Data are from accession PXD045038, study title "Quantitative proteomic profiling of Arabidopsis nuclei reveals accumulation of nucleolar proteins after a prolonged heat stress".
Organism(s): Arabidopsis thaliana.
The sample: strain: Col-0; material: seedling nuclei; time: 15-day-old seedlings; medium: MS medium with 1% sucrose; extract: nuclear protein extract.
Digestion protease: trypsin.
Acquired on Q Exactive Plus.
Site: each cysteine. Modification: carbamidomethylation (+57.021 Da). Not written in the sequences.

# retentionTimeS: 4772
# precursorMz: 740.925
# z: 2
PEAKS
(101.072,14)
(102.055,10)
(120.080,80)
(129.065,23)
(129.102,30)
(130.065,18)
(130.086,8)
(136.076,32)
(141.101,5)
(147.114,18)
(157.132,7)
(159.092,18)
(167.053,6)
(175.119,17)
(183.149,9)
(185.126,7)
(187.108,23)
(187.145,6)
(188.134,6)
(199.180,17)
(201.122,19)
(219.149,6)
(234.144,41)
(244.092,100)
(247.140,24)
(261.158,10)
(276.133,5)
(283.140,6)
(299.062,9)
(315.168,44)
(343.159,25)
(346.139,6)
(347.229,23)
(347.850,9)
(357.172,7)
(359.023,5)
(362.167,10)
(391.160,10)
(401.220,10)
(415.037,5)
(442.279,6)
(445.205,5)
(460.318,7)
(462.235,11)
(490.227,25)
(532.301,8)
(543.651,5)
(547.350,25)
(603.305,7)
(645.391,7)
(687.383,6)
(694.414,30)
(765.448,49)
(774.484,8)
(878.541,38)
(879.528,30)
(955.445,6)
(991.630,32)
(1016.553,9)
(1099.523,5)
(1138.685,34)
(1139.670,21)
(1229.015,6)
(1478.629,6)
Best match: GADVFILAFSLISK [weak]; or GADVFLLAFSLISK [weak]
Mass alone cannot separate the I and L versions.
Ion assignments (top candidate):
- 147.11: y1 +K
- 234.14: y2 +S
- 347.23: y3 +I
- 460.32: y4 +L
- 547.35: y5 +S
- 694.41: y6 +F
- 765.45: y7 +A
- 878.54: y8 +L
- 991.63: y9 +I
- 1138.69: y10 +F
- 129.07: b2 +GA
- 244.09: b3 +D
- 343.16: b4 +V
- 490.23: b5 +F
- 603.31: b6 +I
- 129.10: y1-18
- 130.09: y1-17
- 101.07: a2
- 315.17: a4
- 462.24: a5
- 157.13: LA-28 internal
- 185.13: LA internal
- 201.12: SL internal
- 261.16: FI internal
- 120.08: immonium F